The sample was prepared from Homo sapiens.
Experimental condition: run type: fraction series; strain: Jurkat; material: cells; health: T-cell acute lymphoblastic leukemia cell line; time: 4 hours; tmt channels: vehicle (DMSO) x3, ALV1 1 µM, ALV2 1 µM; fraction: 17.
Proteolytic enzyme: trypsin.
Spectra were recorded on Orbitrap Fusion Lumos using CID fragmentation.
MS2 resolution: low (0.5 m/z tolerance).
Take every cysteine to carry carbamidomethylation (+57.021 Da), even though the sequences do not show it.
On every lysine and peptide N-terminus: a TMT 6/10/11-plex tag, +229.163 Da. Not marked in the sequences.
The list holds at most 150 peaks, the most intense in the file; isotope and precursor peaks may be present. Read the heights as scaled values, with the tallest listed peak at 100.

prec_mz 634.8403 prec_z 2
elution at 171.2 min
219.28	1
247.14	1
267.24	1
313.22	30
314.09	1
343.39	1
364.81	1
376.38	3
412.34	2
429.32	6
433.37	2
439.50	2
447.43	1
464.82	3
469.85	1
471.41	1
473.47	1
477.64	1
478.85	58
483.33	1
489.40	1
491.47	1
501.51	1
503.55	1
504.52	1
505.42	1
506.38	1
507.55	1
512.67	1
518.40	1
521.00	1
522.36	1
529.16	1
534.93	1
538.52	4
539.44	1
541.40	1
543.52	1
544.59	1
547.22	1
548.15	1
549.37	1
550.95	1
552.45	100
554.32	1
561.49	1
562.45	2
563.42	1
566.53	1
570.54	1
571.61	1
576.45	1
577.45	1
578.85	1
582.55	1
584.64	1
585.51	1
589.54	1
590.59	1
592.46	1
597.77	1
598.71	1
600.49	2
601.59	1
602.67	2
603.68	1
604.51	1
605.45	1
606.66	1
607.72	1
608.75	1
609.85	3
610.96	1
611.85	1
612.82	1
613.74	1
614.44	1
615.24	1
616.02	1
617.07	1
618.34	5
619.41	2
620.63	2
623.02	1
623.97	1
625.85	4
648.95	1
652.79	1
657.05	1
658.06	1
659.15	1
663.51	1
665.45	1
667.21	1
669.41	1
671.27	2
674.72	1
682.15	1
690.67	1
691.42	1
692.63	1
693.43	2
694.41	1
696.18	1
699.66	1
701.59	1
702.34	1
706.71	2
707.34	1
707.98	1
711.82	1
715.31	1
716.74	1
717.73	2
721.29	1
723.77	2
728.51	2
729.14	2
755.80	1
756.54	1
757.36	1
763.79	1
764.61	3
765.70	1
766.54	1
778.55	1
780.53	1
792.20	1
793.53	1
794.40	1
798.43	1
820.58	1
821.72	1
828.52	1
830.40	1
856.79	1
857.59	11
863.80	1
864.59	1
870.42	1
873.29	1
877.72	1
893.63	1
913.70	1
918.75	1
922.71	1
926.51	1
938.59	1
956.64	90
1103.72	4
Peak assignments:
313.22	y2 +FF
728.51	b4
857.59	b5 +E
956.64	b6 +V
1103.72	b7 +F
625.85	parent-H2O²⁺
Putative IDs:
1) LQEQEVFF [0.99]
Mass error: +0.7 ppm
Bond coverage: 4 of 7
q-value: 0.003
Taxon: Homo sapiens
Measured neutral mass: 1267.666 Da